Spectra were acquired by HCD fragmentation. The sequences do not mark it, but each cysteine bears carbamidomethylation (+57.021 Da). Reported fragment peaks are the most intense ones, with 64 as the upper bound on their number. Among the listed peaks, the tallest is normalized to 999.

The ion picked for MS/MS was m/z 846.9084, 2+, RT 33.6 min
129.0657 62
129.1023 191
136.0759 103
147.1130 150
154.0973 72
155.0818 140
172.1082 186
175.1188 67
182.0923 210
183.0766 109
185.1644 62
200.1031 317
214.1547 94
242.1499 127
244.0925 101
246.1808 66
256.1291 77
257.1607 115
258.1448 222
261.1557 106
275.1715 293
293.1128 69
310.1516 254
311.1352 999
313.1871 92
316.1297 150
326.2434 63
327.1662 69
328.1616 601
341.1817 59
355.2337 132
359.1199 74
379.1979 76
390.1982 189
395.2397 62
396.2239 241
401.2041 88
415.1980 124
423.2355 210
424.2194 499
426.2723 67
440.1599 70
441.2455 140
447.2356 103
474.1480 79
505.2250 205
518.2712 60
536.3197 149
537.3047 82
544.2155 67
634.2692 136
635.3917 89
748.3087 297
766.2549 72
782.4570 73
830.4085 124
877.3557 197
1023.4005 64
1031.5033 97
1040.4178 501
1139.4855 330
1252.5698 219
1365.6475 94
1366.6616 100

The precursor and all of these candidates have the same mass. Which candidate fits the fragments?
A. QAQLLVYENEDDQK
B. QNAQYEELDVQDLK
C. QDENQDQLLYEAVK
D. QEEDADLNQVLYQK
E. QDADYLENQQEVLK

A

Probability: 0.99
Marked peaks: {"129.1023": "y(1)-H2O", "136.0759": "immonium Y", "147.1130": "y(1)", "172.1082": "a(2)", "182.0923": "b(2)-H2O", "183.0766": "b(2)-NH3", "200.1031": "b(2)", "214.1547": "int QL-CO", "242.1499": "int QL", "244.0925": "int EN", "257.1607": "y(2)-H2O", "258.1448": "y(2)-NH3", "275.1715": "y(2)", "293.1128": "int YE", "310.1516": "b(3)-H2O", "311.1352": "b(3)-NH3", "313.1871": "int AQL", "326.2434": "int LLV", "328.1616": "b(3)", "355.2337": "int QLL", "359.1199": "int NED", "390.1982": "y(3)", "423.2355": "b(4)-H2O", "424.2194": "b(4)-NH3", "426.2723": "int AQLL", "441.2455": "b(4)", "474.1480": "int NEDD", "505.2250": "y(4)", "536.3197": "b(5)-H2O", "537.3047": "b(5)-NH3", "634.2692": "y(5)", "635.3917": "b(6)-H2O", "748.3087": "y(6)", "877.3557": "y(7)", "1040.4178": "y(8)", "1139.4855": "y(9)", "1252.5698": "y(10)", "1365.6475": "y(11)", "1366.6616": "y(11) isotope"}